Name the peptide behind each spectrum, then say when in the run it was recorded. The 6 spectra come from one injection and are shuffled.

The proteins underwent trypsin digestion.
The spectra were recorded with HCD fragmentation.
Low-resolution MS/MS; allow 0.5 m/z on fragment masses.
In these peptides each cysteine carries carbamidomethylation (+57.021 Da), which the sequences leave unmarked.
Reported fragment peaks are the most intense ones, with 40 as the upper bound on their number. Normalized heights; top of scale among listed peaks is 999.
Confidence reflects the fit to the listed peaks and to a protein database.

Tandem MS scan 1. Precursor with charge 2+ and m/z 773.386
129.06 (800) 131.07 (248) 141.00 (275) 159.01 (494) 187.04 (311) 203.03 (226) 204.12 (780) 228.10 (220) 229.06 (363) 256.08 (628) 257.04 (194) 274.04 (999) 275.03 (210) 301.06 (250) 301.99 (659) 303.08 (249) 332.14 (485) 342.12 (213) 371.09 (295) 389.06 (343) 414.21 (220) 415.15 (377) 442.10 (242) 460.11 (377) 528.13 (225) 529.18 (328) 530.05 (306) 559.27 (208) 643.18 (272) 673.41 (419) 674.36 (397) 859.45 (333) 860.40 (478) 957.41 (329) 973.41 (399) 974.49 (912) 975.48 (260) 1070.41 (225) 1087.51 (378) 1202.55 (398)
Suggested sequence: ASDADLNWNNLKGK
Estimated probability: 0.99
Labelled peaks: {"y1-H2O": 129.06, "a2": 131.07, "b2-H2O": 141.00, "y2-NH3": 187.04, "y2": 204.12, "b3-H2O": 256.08, "b3": 274.04, "y3": 332.14, "b5-H2O": 442.10, "b5": 460.11, "y5": 559.27, "y6": 673.41, "y7": 859.45, "y8": 973.41}
Recorded at 41.8 min

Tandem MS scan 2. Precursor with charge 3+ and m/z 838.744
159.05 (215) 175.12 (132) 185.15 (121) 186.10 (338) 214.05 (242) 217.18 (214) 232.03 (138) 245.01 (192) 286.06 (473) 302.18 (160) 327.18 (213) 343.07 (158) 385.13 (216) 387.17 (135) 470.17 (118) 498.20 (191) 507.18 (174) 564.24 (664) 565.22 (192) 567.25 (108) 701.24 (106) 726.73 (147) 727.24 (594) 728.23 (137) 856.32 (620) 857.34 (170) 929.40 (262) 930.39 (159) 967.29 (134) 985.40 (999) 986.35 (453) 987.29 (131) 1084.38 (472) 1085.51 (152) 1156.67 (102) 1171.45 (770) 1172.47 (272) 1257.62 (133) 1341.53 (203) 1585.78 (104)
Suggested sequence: IGDLVSTDQPFGLSVEEYGFQGR
Estimated probability: 0.99
Labelled peaks: {"y1": 175.12, "y2-H2O": 214.05, "y2": 232.03, "b3": 286.06, "y3-NH3": 343.07, "a5": 470.17, "b5": 498.20, "y4": 507.18, "y5": 564.24, "y5+i": 565.22, "b6-H2O": 567.25, "y6": 727.24, "y6+i": 728.23, "y7": 856.32, "b9": 929.40, "b9+i": 930.39, "y8": 985.40, "y8+i": 986.35, "y9": 1084.38, "y9+i": 1085.51, "y10": 1171.45, "y12": 1341.53, "y14": 1585.78}
Recorded at 77.3 min

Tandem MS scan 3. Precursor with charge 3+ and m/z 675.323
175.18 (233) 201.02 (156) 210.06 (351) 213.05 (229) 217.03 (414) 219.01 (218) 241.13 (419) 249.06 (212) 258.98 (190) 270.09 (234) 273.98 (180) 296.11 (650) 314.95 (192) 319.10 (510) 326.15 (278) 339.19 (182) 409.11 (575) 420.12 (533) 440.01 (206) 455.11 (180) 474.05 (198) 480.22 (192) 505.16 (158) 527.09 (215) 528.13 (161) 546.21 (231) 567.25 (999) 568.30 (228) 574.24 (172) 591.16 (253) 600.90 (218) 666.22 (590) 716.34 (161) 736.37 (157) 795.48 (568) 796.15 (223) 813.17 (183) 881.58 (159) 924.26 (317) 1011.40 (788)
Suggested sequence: SAHIPCFSLSEEVFTGSR
Estimated probability: 0.99
Labelled peaks: {"y1": 175.18, "b3": 296.11, "y3": 319.10, "b4": 409.11, "y4": 420.12, "y5": 567.25, "y5+i": 568.30, "b6 or y6": 666.22, "y7": 795.48, "b7": 813.17, "y8": 924.26, "y9": 1011.40}
Recorded at 67.7 min

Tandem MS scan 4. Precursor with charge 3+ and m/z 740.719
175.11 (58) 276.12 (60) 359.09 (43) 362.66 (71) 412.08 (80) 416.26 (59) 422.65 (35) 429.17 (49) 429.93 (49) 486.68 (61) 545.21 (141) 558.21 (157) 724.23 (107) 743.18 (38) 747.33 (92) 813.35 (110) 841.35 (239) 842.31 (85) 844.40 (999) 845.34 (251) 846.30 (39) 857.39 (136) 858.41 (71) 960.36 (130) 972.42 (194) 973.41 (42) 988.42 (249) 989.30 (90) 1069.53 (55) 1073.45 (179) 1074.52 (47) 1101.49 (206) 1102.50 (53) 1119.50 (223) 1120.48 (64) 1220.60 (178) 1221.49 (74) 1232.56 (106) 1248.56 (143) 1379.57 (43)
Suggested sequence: RSDAQPSVFLFKPSDEQLR
Estimated probability: 0.99
Labelled peaks: {"y1": 175.11, "b3": 359.09, "b4-H2O": 412.08, "y3": 416.26, "y7²⁺": 422.65, "y8²⁺": 486.68, "y4": 545.21, "b5": 558.21, "b7-H2O": 724.23, "y6": 747.33, "a8": 813.35, "b8": 841.35, "b8+i": 842.31, "y7": 844.40, "y7+i": 845.34, "y8": 972.42, "y8+i": 973.41, "b9": 988.42, "b9+i": 989.30, "b10": 1101.49, "y9": 1119.50, "y9+i": 1120.48, "a11": 1220.60, "y10": 1232.56, "b11": 1248.56, "y11": 1379.57}
Recorded at 57.6 min

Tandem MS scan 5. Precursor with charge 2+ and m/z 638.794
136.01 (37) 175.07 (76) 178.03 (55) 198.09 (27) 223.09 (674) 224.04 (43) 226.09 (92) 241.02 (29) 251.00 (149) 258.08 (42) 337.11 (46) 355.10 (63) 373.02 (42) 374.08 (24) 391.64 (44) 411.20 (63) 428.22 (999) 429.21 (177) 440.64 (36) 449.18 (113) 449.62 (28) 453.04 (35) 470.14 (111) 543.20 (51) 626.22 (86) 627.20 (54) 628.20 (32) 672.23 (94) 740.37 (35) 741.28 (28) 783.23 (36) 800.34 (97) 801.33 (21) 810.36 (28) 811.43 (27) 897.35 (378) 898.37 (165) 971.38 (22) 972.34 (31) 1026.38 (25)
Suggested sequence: SYEPQEDPGVR
Estimated probability: 0.99
Labelled peaks: {"immonium Y": 136.01, "y1": 175.07, "a2": 223.09, "b2": 251.00, "y7-H2O²⁺": 391.64, "y4-NH3": 411.20, "y4": 428.22, "y4+i": 429.21, "y8²⁺ or a4": 449.18, "y5": 543.20, "y6": 672.23, "y7-NH3": 783.23, "y7": 800.34, "y7+i": 801.33, "y8": 897.35, "y8+i": 898.37, "y9": 1026.38}
Recorded at 27.5 min

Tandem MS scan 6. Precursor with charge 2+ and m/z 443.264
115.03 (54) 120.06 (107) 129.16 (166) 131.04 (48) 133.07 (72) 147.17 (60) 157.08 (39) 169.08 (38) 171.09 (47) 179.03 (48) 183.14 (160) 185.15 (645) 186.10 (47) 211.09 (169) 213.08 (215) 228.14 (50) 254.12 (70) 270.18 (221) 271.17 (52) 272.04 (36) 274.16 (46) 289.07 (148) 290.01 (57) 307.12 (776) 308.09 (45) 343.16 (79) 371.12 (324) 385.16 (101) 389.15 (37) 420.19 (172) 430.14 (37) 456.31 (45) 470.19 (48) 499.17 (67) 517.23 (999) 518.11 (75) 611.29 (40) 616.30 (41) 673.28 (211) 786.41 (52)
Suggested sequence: VLGVPLCK
Estimated probability: 0.99
Labelled peaks: {"y1-H2O": 129.16, "y1": 147.17, "a2": 185.15, "b2": 213.08, "b3": 270.18, "y2-H2O": 289.07, "y2": 307.12, "y3": 420.19, "y4": 517.23, "y4+i": 518.11, "y5": 616.30, "y6": 673.28, "y7": 786.41}
Recorded at 44.9 min